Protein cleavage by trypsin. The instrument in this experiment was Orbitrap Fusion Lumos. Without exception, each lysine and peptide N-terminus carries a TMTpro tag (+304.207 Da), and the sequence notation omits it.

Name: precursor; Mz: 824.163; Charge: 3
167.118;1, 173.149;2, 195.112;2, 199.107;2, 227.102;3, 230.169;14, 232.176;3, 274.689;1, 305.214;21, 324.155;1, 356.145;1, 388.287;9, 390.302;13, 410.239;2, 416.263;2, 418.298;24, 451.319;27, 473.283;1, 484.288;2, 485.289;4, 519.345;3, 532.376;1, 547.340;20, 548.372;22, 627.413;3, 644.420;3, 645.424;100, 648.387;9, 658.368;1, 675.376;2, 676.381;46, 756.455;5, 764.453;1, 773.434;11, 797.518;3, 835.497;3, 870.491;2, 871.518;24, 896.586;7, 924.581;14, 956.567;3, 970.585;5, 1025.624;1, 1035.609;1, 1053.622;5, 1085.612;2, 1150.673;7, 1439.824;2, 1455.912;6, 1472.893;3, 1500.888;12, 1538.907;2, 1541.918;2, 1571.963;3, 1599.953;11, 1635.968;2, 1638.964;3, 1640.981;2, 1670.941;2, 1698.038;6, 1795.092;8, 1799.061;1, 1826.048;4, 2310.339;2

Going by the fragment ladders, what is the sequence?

A precursor at m/z 824.163 with charge 3+ means a neutral mass of 2469.467 Da.

Here is the y series, read from the C-terminus and starting from water plus a proton (19.018):
y1 451.319: +432.301 = K(+304.21)
y2 548.372: +97.053 = P
y3 645.424: +97.052 = P
y5 871.518: +226.094 = tentatively E + P, order unknown
y6 970.585: +99.067 = V
y(n) 1698.038: +727.453 = an unassigned stretch
y(n) 1795.092: +97.054 = P
Step from the last y ion to MH+: 675.38 = an unassigned stretch

b series, read from the N-terminus, beginning at a proton (1.007):
b1 418.298: +417.291 = L/I with the terminal +304.21
b2 547.340: +129.042 = E
b3 676.381: +129.041 = E
b4 773.434: +97.053 = P
b5 870.491: +97.057 = P
b(n) 1500.888: +630.397 = an unassigned stretch
b(n) 1599.953: +99.065 = V
b(n) 1826.048: +226.095 = tentatively E + P, order unknown
Between the last b ion and the whole peptide (MH+ - H2O): 626.42 = an unassigned stretch

What the steps support is LEEPP<630.397>V<226.095>PPK; they leave the rest open. L is written for L/I.

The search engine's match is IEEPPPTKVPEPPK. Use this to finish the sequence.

630.397 = PTK[TMTpro] (calculated 630.403)
226.095 = PE (calculated 226.095)
The peptide's calculated mass is 2469.466 Da.

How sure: high, 99%
Annotation: int PP-CO 167.118, int PP 195.112, int PT 199.107, int EP 227.102, y2^2 274.689, tag ion 305.214, int EPP 324.155, int EEP 356.145, a1 390.302, b1 418.298, y1 451.319, a2 519.345, int KV 532.376, b2 547.340, y2 548.372, y3-H2O 627.413, y3 645.424, a3 648.387, b3-H2O 658.368, b3 676.381, y4-H2O 756.455, b4 773.434, b5 870.491, y5 871.518, int PPPTKV 924.581, int PTKVPE 956.567, y6 970.585, a8 1472.893, b8 1500.888, a9 1571.963, b9 1599.953, y10 1698.038, y11 1795.092, b11 1826.048